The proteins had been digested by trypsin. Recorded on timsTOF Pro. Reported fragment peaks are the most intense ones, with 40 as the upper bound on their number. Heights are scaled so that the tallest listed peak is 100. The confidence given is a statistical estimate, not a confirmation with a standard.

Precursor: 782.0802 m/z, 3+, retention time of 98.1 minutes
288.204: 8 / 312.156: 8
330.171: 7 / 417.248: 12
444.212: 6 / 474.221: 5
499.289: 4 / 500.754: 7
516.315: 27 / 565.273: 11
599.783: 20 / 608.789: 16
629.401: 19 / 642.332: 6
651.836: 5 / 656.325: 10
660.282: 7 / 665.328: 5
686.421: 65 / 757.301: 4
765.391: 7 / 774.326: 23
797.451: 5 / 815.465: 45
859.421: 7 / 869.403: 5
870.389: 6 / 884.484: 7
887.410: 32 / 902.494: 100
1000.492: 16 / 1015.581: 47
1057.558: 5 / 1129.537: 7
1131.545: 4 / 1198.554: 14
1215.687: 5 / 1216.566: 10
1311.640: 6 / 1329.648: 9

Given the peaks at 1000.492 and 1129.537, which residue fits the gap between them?
The separation is 129.045, consistent with glutamate (E) at residue mass 129.043.

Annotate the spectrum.
y2 +LR (288.204), y3 +E (417.248), y4 +V (516.315), y5 +L (629.401), y6 +G (686.421), y7 +E (815.465), y8 +S (902.494), y9 +L (1015.581), y11 +SL (1215.687), b4 (474.221), b6 +GE (660.282), b7 +N (774.326), b8 +I (887.410), b8++ (444.212), b9 +I (1000.492), b9++ (500.754), b10 +E (1129.537), b10++ (565.273), b11 +S (1216.566), b11++ (608.789), b12 +L (1329.648), b12++ (665.328), b14++ +LS (765.391), y4-NH3 (499.289), y7-H2O (797.451), y8-H2O (884.484), b7-NH3 (757.301), b8-H2O (869.403), b8-NH3 (870.389), b11-H2O (1198.554), b11-H2O++ (599.783), b12-H2O (1311.640), b12-H2O++ (656.325), a8 (859.421)

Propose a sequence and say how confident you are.
DKETGENIIESLLSEGLVELR (prob. 0.99)

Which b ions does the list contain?
b4, b6, b7, b8, b9, b10, b11, b12 and b14.

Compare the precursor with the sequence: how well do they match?
The mass error is +0.8 ppm, as the calculated m/z is 782.0796.

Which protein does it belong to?
Micrococcal nuclease (EDS130_LOCUS2520, A0A813PM67, Adineta ricciae), residues 112 to 132 (shared; other genes: 2).

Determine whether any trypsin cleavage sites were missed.
Yes; the enzyme missed 1, after K2.